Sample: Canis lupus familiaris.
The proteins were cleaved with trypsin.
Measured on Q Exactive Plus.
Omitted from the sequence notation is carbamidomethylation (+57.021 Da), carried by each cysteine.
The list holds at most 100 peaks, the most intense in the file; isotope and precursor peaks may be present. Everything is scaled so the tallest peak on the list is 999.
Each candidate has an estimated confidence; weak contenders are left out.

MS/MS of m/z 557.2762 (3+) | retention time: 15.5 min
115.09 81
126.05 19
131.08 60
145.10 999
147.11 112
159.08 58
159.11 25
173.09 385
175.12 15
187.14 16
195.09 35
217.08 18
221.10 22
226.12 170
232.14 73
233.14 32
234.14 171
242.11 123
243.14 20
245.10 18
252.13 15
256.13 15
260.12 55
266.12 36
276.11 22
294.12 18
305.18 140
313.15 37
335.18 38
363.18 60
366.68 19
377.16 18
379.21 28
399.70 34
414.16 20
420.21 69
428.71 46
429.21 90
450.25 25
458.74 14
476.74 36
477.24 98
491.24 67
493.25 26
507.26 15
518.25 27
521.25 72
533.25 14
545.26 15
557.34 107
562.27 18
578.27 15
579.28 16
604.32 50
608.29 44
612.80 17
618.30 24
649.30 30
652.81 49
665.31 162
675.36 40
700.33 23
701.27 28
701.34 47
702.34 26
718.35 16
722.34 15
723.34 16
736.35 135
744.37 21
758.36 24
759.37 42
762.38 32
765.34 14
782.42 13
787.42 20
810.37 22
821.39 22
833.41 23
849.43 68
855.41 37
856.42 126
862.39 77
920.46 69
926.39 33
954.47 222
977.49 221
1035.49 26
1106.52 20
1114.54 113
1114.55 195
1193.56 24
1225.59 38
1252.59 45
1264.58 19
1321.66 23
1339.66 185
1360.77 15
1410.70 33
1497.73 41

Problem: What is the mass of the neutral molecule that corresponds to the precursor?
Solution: First m/z − 1.00728, then × 3: 1668.807 Da.

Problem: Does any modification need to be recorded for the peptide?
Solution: No modifications to list.

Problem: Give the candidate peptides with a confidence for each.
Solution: TASAPQHGALAGSTDASK, probability 99%

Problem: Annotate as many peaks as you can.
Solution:
y1: 147.11
y2: 234.14
y3: 305.18
y4: 420.21
y5: 521.25
y6: 608.29
y7: 665.31
y8: 736.35
y9: 849.43
y10: 920.46
y11: 977.49
y12: 1114.55
y14: 1339.66
y15: 1410.70
y16: 1497.73
b2: 173.09
b3: 260.12
b9: 821.39
y13-NH3: 1225.59
y13-H2O++: 612.80
y14-H2O: 1321.66
b3-H2O: 242.11
b4-H2O: 313.15
b8-H2O++: 366.68
b10-H2O++: 458.74
a2: 145.10
int AS-CO: 131.08
int AS: 159.08
int HG: 195.09
int TD: 217.08
int PQ: 226.12
int SAP: 256.13
int QH: 266.12
int PQH: 363.18
int HGAL: 379.21
int PQHGA: 491.24
int PQHGAL: 604.32

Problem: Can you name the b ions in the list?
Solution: b2, b3 and b9.

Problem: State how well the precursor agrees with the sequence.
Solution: Computed m/z 557.2762, giving 0.0 ppm error.

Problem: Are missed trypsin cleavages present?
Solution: Zero missed sites.